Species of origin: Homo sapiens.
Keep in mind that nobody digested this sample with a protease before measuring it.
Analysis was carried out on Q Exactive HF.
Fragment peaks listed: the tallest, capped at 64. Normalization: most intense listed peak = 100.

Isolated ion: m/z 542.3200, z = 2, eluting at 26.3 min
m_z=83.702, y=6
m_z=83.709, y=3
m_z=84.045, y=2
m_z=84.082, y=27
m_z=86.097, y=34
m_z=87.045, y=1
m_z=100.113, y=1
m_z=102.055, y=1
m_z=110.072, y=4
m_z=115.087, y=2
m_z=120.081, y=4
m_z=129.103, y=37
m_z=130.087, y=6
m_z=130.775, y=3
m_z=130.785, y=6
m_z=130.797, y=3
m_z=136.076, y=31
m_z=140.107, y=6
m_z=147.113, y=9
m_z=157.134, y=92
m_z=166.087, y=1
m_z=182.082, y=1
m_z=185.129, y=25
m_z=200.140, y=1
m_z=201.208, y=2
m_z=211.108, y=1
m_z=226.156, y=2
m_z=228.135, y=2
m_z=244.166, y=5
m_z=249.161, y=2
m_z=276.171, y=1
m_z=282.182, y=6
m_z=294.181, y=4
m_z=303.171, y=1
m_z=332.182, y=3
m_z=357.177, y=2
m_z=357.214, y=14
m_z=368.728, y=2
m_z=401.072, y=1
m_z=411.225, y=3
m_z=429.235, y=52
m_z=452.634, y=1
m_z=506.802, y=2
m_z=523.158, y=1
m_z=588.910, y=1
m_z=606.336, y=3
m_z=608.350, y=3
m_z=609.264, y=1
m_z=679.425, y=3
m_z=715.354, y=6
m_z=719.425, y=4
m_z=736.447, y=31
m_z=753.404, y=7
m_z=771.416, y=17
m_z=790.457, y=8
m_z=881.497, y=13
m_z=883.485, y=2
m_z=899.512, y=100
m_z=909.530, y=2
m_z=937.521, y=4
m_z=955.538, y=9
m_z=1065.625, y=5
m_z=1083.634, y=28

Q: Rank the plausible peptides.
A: AIYGTRKFK (prob. 99%)

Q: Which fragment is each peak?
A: y1 +K (147.113), y2 +F (294.181), y5 +TRK (679.425), y6 +G (736.447), y6++ (368.728), y7 +Y (899.512), y8++ +I (506.802), b2 +AI (185.129), b7 (790.457), b8 +F (937.521), y1-H2O (129.103), y1-NH3 (130.087), y2-H2O (276.171), y6-NH3 (719.425), y7-H2O (881.497), a2 (157.134), a8 (909.530), prec (1083.634), Imm-K-NH3 (84.082), Imm-L/I (86.097), Imm-F (120.081), Imm-Y (136.076)

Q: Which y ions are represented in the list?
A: y1, y2, y5, y6, y7 and y8.

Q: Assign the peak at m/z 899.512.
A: The signal at m/z 899.512 corresponds to y7, namely the last 7 residues (YGTRKFK), charge 1+.

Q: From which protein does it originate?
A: Macrophage-expressed gene 1 protein (MPEG1, Q2M385), residues 675 to 683.

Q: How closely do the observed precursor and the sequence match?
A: The theoretical m/z is 542.3191, which gives an error of +1.6 ppm.